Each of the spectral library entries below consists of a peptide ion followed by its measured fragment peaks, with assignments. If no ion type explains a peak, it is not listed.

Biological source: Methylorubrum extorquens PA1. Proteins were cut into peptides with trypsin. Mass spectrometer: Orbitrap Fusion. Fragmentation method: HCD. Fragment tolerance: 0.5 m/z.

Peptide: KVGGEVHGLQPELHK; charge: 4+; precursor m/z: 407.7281
129.1 999 y1-H2O
147.2 243 y1
284.1 307 y2
312.1 313 y5++
354.1 293 b7++
380.3 396 y3-NH3
382.8 544 b8++
397.3 291 y3
439.5 484 b9++
503.1 464 b10++
623.5 352 y5
Estimated probability: 0.99

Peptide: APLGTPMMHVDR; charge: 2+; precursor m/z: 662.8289
141.1 668 a2
169.0 672 b2
339.2 593 b4
422.2 629 b5-H2O
440.4 798 b5
578.7 659 y10++
627.4 999 y11++
657.2 776 y5
Estimated probability: 0.99